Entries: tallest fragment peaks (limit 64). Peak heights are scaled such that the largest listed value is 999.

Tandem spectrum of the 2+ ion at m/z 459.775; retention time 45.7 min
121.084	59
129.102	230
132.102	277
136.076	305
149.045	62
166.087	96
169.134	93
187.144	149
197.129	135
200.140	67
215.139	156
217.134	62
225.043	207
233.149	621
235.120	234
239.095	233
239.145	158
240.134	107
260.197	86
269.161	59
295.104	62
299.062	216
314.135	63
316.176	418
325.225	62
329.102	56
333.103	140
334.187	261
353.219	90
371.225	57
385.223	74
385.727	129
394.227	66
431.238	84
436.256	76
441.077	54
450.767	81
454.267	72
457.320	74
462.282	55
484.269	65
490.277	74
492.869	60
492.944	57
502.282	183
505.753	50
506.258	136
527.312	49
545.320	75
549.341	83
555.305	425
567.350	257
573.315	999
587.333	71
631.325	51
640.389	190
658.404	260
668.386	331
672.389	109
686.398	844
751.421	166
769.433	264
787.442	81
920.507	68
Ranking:
* HPVPAALTL, probability 99%
Modified residues: none; Calculated monoisotopic mass: 917.5335 Da; Explained intensity: 64%; Cleavages seen: 7 of 8; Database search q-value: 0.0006; Organism: Homo sapiens; Order not shown by the fragments: H1-P2
What each peak is: y1 = 132.102, y2 = 233.149, b2 = 235.120, b3 = 334.187, b4 = 431.238, b5 = 502.282, b6 = 573.315, b7 = 686.398, b8 = 787.442, b8++ = 394.227, y2-H2O = 215.139, y6-H2O = 567.350, b3-H2O = 316.176, b5-H2O = 484.269, b6-H2O = 555.305, b7-H2O = 668.386, b8-H2O = 769.433, b8-H2O++ = 385.223, a6 = 545.320, a7 = 658.404, prec-H2O++ = 450.767, int(PV-CO) = 169.134, int(PV) = 197.129, int(PAA) = 240.134, int(PAAL) = 353.219, int(PVPAA) = 436.256, int(PAALT) = 454.267, int(PVPAAL) = 549.341

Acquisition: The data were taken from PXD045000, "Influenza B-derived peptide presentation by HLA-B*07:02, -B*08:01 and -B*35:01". Sample organism: Homo sapiens. The study identifies influenza B virus peptides presented by HLA-B*07:02, -B*08:01 and -B*35:01, using C1R B-lymphoblastoid cells transfected with each allele, infected with influenza B or left uninfected, and profiling HLA class I immunopeptidomes. This deposit holds the uninfected C1R.B*07:02 and C1R.B*35:01 samples, each split into 9 peptide fraction pools. Recorded for this sample: strain: C1R.B*35:01; material: B-lymphoblastoid cells; genotype: transfected with HLA-B*35:01; treatment: uninfected; extract: HLA class I peptides immunopurified with W6/32 antibody; fraction: pool 1. Enzyme field: none; sample not digested. The experiment used Q Exactive as its mass spectrometer.